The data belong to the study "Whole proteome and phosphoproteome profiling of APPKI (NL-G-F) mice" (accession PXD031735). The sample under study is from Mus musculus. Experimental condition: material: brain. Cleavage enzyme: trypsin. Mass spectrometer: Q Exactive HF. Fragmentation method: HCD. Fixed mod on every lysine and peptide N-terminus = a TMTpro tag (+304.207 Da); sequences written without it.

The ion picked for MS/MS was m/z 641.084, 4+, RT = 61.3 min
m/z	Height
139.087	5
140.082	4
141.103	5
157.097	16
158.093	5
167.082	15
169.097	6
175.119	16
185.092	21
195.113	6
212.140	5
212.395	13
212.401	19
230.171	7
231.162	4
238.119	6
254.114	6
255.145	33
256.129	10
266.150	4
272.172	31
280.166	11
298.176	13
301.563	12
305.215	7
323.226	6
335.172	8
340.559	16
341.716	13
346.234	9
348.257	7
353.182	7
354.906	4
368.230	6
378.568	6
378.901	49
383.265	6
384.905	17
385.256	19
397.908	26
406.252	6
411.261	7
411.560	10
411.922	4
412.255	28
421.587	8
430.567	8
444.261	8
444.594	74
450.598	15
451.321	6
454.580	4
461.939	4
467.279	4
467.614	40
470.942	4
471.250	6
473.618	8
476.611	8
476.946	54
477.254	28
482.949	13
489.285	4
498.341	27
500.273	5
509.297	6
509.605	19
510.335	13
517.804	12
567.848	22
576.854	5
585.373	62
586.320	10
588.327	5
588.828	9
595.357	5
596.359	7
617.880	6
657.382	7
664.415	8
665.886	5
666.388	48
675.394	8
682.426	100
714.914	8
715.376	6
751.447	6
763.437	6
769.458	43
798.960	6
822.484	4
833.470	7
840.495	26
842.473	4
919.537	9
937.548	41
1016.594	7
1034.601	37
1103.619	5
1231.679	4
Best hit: RKGS[Phospho]DGAS[Phospho]PPASPSIIPR
Est. probability: 99%
Modified residues: phosphorylation on S4 and phosphorylation on S8
Molecular formula: C92[13C]14H181N27[15N]4O37P2
Calculated monoisotopic mass: 2560.3061 Da
Share of listed intensity explained: 50%
Backbone bonds with an ion: 13 of 17
Precursor neutral mass: 2560.307 Da
Marked peaks:
internal-PA-CO: 141.103
internal-SP-CO: 157.097
y1-NH3+: 158.093
internal-SP-H2O: 167.082
internal-PA: 169.097
y1+: 175.119
internal-SP: 185.092
internal-PP: 195.113
b1++: 231.162
internal-PAS-H2O: 238.119
y2-NH3+: 255.145
internal-PAS: 256.129
internal-PPA: 266.150
y2+: 272.172
internal-PSI-H2O: 280.166
internal-PSI: 298.176
cleaved tag: 305.215
y6++: 341.716
internal-PPAS: 353.182
y3-NH3+: 368.230
y3+: 385.256
internal-PSII: 411.261
b5+++: 411.560
b6+++: 430.567
y4+: 498.341
b4-H3PO4++: 510.335
y10++: 517.804
b5-H3PO4++: 567.848
y5+: 585.373
b6-H3PO4++: 596.359
y6-H2O+: 664.415
y6+: 682.426
b8-H3PO4++: 715.376
y7-H2O+: 751.447
y7+: 769.458
y8-H2O+: 822.484
y8+: 840.495
y9-H2O+: 919.537
y9+: 937.548
y10-H2O+: 1016.594
y10+: 1034.601
y11-H3PO4+: 1103.619
y13-H3PO4+: 1231.679